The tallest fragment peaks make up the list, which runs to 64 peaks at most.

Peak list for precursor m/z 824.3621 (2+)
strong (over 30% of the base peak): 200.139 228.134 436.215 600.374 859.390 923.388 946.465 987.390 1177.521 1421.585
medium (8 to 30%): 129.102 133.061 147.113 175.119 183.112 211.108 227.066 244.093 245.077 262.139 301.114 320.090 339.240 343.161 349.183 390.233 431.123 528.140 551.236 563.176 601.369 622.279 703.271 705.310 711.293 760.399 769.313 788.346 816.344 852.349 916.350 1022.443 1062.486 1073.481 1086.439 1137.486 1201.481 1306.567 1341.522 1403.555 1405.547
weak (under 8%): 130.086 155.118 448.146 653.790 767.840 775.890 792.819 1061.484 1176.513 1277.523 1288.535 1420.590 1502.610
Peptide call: NLDEDDGEC[Carbamidomethyl]PLKDK, 99%
Modifications: carbamidomethylation on C9; Precursor error: +0.2 ppm; Bonds covered: 10 of 13; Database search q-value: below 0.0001
Marked peaks:
y1: 147.113
y2: 262.139
y3: 390.233
y5: 600.374
y6: 760.399
y8: 946.465
y9: 1061.484
y10: 1176.513
y12: 1420.590
b2: 228.134
b3: 343.161
y1-H2O: 129.102
y1-NH3: 130.086
y7-H2O 2+: 436.215
y11-NH3: 1288.535
y12-NH3: 1403.555
b2-NH3: 211.108
a2: 200.139
int. PLK: 339.240

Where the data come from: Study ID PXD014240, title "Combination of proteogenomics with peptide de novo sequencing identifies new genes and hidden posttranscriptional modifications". This sample is of Sordaria macrospora origin. The sample: strain: R19027 (wild type); genotype: wild type; genome: PRJNA391581; material: mycelium; time: 7 days; medium: BMM liquid medium; method: trypsin digestion, pH 8. Proteins were digested with trypsin.